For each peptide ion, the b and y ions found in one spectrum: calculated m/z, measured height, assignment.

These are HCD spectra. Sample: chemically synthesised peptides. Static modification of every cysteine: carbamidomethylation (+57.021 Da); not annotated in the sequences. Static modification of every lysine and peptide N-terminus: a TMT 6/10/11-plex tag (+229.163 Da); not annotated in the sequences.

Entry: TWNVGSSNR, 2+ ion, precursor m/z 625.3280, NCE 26
175.119 100 y1
289.162 8 y2
331.218 72 b1
376.194 6 y3
463.226 13 y4
517.297 26 b2
520.247 40 y5
619.316 31 y6
631.340 80 b3

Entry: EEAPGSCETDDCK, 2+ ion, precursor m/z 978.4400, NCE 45
359.213 69 b1
376.276 14 y1
488.255 100 b2
536.306 36 y2
559.292 24 b3
651.333 14 y3
656.345 3 b4
713.367 4 b5
766.360 5 y4
800.399 2 b6
867.408 4 y5
960.429 1 b7
996.451 2 y6
1300.535 1 y9
1397.587 2 y10

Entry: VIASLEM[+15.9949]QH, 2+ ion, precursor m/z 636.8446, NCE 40
156.077 100 y1
284.135 3 y2
329.239 42 b1
431.171 3 y3
442.323 34 b2
513.360 37 b3
600.392 59 b4
713.476 31 b5
842.518 50 b6
989.554 3 b7
1117.612 1 b8

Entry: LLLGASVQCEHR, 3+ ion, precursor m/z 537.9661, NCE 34
175.119 24 y1
301.129 7 y4^2+
312.178 34 y2
343.254 17 b1
365.158 11 y5^2+
414.693 13 y6^2+
441.220 17 y3
456.338 53 b2
458.209 14 y7^2+
493.727 4 y8^2+
522.238 3 y9^2+
569.422 39 b3
601.251 76 y4
626.444 84 b4
697.481 64 b5
719.390 2 b11^2+
729.310 100 y5
784.513 69 b6
828.378 21 y6
883.581 7 b7
915.410 17 y7
986.447 2 y8
1011.640 3 b8
1043.469 5 y9

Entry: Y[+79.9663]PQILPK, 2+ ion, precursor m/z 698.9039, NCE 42
376.276 22 y1
473.200 54 b1
473.328 100 y2
570.253 3 b2
586.413 19 y3
698.311 21 b3
699.497 3 y4
811.395 15 b4
827.555 1 y5
924.479 7 b5
924.608 8 y6

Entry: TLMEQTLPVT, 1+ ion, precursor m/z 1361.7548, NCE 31
316.187 4 y3
331.218 9 b1
429.271 1 y4
444.302 17 b2
575.342 19 b3
704.385 35 b4
832.444 56 b5
933.491 100 b6
1046.575 67 b7
1143.628 5 b8
1242.697 9 b9

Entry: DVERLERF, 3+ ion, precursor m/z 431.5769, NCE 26
166.086 8 y1
282.661 5 y4^2+
322.187 12 y2
345.197 53 b1
360.711 33 y5^2+
365.208 23 b4^2+
421.750 6 b5^2+
425.233 3 y6^2+
444.266 35 b2
451.230 18 y3
474.767 100 y7^2+
486.272 28 b6^2+
564.314 41 y4
573.308 41 b3

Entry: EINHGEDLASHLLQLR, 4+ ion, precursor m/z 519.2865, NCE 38
175.119 24 y1
288.203 8 y2
359.213 16 b1
362.203 20 b4^2+
390.248 20 y6^2+
390.714 14 b5^2+
416.262 25 y3
433.764 6 y7^2+
455.235 16 b6^2+
469.283 2 y8^2+
472.297 18 b2
478.239 6 b11^3+
512.748 100 b7^2+
525.825 6 y9^2+
529.346 84 y4
569.291 31 b8^2+
583.338 6 y10^2+
586.340 71 b3
604.809 27 b9^2+
642.430 59 y5
648.325 14 b10^2+
676.370 10 y12^2+
723.399 4 b4
779.489 10 y6
866.521 10 y7
937.558 8 y8

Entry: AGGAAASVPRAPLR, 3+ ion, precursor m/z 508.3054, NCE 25
175.119 94 y1
301.207 9 b1
355.227 12 y6^2+
385.256 4 y3
404.761 3 y7^2+
448.277 2 y8^2+
456.293 8 y4
486.287 9 b4
534.312 10 b10^2+
554.833 1 y11^2+
557.324 14 b5
569.830 6 b11^2+
583.344 3 y12^2+
611.854 16 y13^2+
628.362 9 b6
674.899 100 b13^2+
709.447 4 y6
715.394 17 b7
814.462 8 b8

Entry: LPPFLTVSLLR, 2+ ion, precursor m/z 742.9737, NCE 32
175.119 9 y1
343.254 100 b1
440.307 4 b2
488.319 1 y4
523.324 5 y9^2+
571.850 68 y10^2+
587.388 1 y5
684.428 2 b4
688.435 4 y6
797.512 2 b5
801.519 3 y7
898.560 1 b6
948.588 2 y8
997.628 1 b7
1045.641 8 y9
1084.660 1 b8
1142.693 80 y10
1197.745 1 b9
1310.828 2 b10

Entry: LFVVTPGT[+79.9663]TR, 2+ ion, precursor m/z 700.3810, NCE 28
276.167 100 y2
343.254 38 b1
490.323 17 b2
589.391 24 b3
611.255 14 y5
688.460 20 b4
789.507 43 b5
811.371 3 y7
1057.508 3 y9

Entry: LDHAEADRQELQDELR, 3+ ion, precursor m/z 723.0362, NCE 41
175.119 79 y1
288.203 82 y2
298.174 46 b3^2+
333.692 12 b4^2+
343.254 19 b1
398.214 19 b5^2+
417.246 54 y3
433.732 6 b6^2+
458.281 100 b2
491.246 9 b7^2+
532.273 11 y4
569.296 13 b8^2+
593.812 19 y9^2+
595.340 28 b3
633.325 3 b9^2+
660.331 12 y5
666.377 13 b4
686.844 12 y11^2+
697.847 14 b10^2+
751.366 2 y12^2+
754.389 7 b11^2+
773.415 22 y6
786.884 4 y13^2+
795.420 13 b5
818.418 5 b12^2+
855.414 31 y14^2+
866.457 5 b6
875.932 28 b13^2+
902.458 15 y7
912.927 3 y15^2+
940.453 7 b14^2+
981.484 12 b7
996.995 4 b15^2+
1030.516 13 y8

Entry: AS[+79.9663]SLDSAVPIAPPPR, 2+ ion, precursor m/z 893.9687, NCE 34
175.119 48 y1
272.172 8 y2
301.207 59 b1
369.224 19 y3
466.277 100 y4
468.206 12 b2
537.314 20 y5
747.451 75 y7
783.349 15 b5
917.557 8 y9
1004.589 62 y10
1040.486 21 b8
1119.616 22 y11
1232.700 11 y12
1319.732 23 y13

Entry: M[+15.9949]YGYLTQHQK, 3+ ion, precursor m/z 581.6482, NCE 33
321.200 73 y3^2+
376.276 68 y1
385.230 6 y4^2+
435.753 17 y5^2+
492.295 5 y6^2+
504.334 100 y2
540.269 3 b2
597.290 15 b3
602.338 4 y8^2+
620.305 9 b8^2+
641.393 62 y3
683.869 4 y9^2+
760.354 32 b4
769.452 10 y4
870.500 8 y5
873.438 21 b5
974.485 12 b6
983.584 1 y6
1102.544 13 b7